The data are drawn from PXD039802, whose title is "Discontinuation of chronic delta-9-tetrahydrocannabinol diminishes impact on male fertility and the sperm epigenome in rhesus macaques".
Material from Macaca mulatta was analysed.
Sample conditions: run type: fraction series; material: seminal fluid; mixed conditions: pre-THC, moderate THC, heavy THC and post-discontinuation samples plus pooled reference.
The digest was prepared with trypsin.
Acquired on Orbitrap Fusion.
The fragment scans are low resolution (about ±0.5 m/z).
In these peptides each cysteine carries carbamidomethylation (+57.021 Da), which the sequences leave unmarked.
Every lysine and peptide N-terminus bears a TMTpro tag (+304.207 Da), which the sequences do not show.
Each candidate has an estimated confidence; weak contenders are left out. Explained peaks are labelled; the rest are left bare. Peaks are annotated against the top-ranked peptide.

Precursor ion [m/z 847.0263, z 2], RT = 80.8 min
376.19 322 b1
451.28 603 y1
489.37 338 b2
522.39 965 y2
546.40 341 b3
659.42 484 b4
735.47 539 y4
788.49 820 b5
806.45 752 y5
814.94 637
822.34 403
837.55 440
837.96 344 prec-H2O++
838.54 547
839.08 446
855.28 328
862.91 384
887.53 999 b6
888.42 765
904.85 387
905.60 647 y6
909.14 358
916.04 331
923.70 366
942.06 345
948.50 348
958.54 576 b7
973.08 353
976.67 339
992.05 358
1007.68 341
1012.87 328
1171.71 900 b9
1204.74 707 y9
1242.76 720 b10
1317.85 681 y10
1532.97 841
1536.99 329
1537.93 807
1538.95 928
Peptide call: ALGLEVANVAK (99%)
Mods: only the fixed ones
Monoisotopic mass: 1692.0431 Da
Mass error: -3.0 ppm
Intensity explained: 50%
Bonds covered: 9 of 10
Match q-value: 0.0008
Protein match: Polymeric immunoglobulin receptor (PIGR, F6WY82)
Protein's organism: Macaca mulatta
Residues whose order the peaks leave open: N8-V9